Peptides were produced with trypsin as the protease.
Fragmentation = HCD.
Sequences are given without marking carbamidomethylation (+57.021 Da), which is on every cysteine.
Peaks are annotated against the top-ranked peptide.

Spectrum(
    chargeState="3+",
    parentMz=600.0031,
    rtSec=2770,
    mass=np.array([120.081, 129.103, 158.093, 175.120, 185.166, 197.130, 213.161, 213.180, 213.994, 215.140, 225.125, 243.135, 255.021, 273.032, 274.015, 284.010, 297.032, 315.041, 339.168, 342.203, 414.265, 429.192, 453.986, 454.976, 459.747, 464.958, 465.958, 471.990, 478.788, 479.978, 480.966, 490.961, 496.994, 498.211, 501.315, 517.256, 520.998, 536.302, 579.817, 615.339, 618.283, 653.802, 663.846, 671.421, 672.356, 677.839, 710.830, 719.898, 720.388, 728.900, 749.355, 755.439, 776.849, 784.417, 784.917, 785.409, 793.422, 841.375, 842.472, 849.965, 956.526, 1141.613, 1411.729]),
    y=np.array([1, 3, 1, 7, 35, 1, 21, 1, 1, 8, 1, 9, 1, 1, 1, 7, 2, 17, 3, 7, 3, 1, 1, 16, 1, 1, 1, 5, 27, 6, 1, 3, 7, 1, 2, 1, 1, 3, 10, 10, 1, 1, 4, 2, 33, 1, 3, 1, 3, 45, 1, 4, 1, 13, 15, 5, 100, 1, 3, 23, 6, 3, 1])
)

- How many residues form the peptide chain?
  A total of 16 residues.

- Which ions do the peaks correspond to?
  175.120  y1 +R
501.315  y4 +QVV
671.421  y6 +GI
414.265  y7^2+ +R
478.788  y8^2+ +E
536.302  y9^2+ +D
579.817  y10^2+ +S
615.339  y11^2+ +A
672.356  y12^2+ +N
728.900  y13^2+ +L
793.422  y14^2+ +E
849.965  y15^2+ +L
213.161  b2 +VL
342.203  b3 +E
158.093  y1-NH3
663.846  y12-NH3^2+
719.898  y13-H2O^2+
720.388  y13-NH3^2+
784.417  y14-H2O^2+
185.166  a2
215.140  internal-LE-CO
225.125  internal-LE-H2O
243.135  internal-LE
784.917  y14-H2O^2+ isotope

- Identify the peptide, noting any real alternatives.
  1. VLELNASDERGIQVVR | 99%

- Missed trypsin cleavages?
  Missed cleavages: 1; C-terminal to R10.

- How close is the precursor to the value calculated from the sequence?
  Error in ppm: +7.2 (calculated m/z 599.9988).